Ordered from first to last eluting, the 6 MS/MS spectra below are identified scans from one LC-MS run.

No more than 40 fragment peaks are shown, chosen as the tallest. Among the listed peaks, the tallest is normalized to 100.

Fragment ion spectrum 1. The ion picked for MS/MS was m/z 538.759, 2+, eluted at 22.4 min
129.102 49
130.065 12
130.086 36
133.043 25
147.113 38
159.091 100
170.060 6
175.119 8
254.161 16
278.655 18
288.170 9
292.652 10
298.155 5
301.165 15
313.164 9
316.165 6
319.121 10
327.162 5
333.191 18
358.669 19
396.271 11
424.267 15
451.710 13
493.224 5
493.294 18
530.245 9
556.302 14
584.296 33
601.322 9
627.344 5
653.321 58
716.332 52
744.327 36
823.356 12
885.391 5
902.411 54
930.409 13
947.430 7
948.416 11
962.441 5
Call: PRGLC[+57.0215]C[+57.0215]WK
Reliability: almost certain, 99%
Formula: C46H73N15O11S2
Residues whose order the peaks leave open: P1-R2, G3-L4
Ion assignments: y1-H2O = 129.102, y1-NH3 = 130.086, Imm-C(cam) = 133.043, y1 = 147.113, Imm-W = 159.091, b2 = 254.161, b5++ = 292.652, y2-NH3 = 316.165, y2 = 333.191, a4 = 396.271, b4 = 424.267, y3 = 493.224, prec-NH3++ = 530.245, a5 = 556.302, b5 = 584.296, a6 = 716.332, b6 = 744.327, y6 = 823.356, a7 = 902.411, b7 = 930.409, y7-NH3 = 962.441

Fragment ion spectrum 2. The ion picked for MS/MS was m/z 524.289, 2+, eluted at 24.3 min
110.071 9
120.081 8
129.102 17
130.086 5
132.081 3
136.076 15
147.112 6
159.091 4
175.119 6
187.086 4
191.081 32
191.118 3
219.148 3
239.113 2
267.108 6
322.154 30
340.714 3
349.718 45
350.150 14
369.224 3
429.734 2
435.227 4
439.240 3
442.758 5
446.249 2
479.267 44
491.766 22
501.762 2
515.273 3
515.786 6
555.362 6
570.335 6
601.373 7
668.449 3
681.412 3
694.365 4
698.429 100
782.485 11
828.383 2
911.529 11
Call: YWPGQRIK
Reliability: almost certain, 98%
Formula: C50H74N14O11
Residues whose order the peaks leave open: G4-I7
Ion assignments: y1-H2O = 129.102, y1-NH3 = 130.086, Imm-Y = 136.076, y1 = 147.112, Imm-W = 159.091, a2 = 322.154, y6++ = 349.718, b2 = 350.150, internal PGQR = 439.240, y7++ = 442.758, y5 = 601.373, y6 = 698.429

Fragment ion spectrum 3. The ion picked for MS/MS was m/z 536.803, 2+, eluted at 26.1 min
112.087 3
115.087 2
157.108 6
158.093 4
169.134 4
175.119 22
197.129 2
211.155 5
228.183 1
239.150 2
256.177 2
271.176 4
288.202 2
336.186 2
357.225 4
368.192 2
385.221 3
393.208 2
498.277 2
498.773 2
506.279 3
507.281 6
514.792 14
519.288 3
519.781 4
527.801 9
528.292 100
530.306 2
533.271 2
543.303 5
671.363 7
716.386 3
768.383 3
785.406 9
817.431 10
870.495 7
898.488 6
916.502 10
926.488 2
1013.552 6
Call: RVTWQNLR
Reliability: almost certain, 99%
Formula: C47H77N17O12
Residues whose order the peaks leave open: none
Ion assignments: Imm-R-NH3 = 112.087, y1-H2O = 157.108, y1-NH3 = 158.093, y1 = 175.119, a2 = 228.183, b2-NH3 = 239.150, b2 = 256.177, y2-NH3 = 271.176, y2 = 288.202, b5++ = 336.186, b3 = 357.225, y3-NH3 = 385.221, b6++ = 393.208, prec-H2O++ = 527.801, prec-NH3++ = 528.292, y4 = 530.306, b4 = 543.303, b5 = 671.363, y5 = 716.386, b6-NH3 = 768.383, b6 = 785.406, y6 = 817.431, a7 = 870.495, b7 = 898.488, y7 = 916.502

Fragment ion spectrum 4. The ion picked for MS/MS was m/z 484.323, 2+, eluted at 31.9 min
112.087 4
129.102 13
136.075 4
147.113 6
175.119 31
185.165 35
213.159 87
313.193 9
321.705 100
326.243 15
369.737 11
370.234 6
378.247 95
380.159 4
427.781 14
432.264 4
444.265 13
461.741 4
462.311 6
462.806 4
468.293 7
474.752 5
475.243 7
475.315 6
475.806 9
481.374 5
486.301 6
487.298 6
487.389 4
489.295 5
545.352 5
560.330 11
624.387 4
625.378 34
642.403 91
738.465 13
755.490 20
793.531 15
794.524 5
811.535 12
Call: LVLPITRR
Reliability: almost certain, 99%
Formula: C44H82N14O10
Residues whose order the peaks leave open: T6-R7
Ion assignments: Imm-R-NH3 = 112.087, y1 = 175.119, a2 = 185.165, b2 = 213.159, y5-NH3++ = 313.193, y5++ = 321.705, b3 = 326.243, y6-NH3++ = 369.737, y6++ = 378.247, y7++ = 427.781, y3 = 432.264, internal PITR = 468.293, prec-H2O++ = 475.315, prec-NH3++ = 475.806, y4 = 545.352, y5-H2O = 624.387, y5-NH3 = 625.378, y5 = 642.403, y6-NH3 = 738.465, y6 = 755.490, b7 = 793.531

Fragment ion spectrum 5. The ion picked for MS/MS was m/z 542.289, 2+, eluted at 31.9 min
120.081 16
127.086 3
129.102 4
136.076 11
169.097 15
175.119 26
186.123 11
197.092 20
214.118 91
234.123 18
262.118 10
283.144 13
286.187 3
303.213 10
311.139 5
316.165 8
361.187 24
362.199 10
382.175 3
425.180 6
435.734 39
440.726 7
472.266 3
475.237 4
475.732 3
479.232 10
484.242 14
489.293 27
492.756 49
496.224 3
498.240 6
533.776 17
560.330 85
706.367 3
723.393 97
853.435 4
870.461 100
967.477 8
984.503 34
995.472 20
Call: VNFYAWKR
Reliability: almost certain, 99%
Formula: C53H74N14O11
Residues whose order the peaks leave open: none
Ion assignments: Imm-F = 120.081, Imm-Y = 136.076, y1 = 175.119, a2 = 186.123, b2-NH3 = 197.092, b2 = 214.118, internal NF-CO = 234.123, internal NF = 262.118, internal FY-CO = 283.144, y2-NH3 = 286.187, y2 = 303.213, internal FY = 311.139, b3 = 361.187, y5++ = 362.199, internal FYA = 382.175, internal NFY = 425.180, y6++ = 435.734, y3-NH3 = 472.266, y7-NH3++ = 484.242, y3 = 489.293, y7++ = 492.756, prec-NH3++ = 533.776, y4 = 560.330, y5-NH3 = 706.367, y5 = 723.393, y6-NH3 = 853.435, y6 = 870.461, y7-NH3 = 967.477, y7 = 984.503

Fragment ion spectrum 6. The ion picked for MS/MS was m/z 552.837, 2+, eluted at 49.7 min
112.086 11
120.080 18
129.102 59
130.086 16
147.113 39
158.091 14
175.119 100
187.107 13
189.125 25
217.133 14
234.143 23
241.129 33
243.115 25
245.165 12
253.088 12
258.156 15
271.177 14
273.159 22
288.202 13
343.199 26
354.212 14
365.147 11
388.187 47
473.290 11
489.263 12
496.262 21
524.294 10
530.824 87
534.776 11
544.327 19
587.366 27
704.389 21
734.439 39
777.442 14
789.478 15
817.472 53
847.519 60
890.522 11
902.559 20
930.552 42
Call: TRLFWLLR
Reliability: almost certain, 99%
Formula: C54H85N15O10
Residues whose order the peaks leave open: T1-R2
Ion assignments: Imm-R-NH3 = 112.086, Imm-F = 120.080, y1-NH3 = 158.091, y1 = 175.119, b2-NH3 = 241.129, b2 = 258.156, y2-NH3 = 271.177, y2 = 288.202, b3-NH3 = 354.212, prec-NH3++ = 544.327, y4 = 587.366, b5 = 704.389, y5 = 734.439, a6 = 789.478, b6 = 817.472, y6 = 847.519, a7 = 902.559, b7 = 930.552

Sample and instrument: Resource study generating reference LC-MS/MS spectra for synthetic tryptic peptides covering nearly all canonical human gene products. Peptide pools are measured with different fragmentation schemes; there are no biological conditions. The experiment used HCD for fragmentation. The sample consists of synthetic peptides.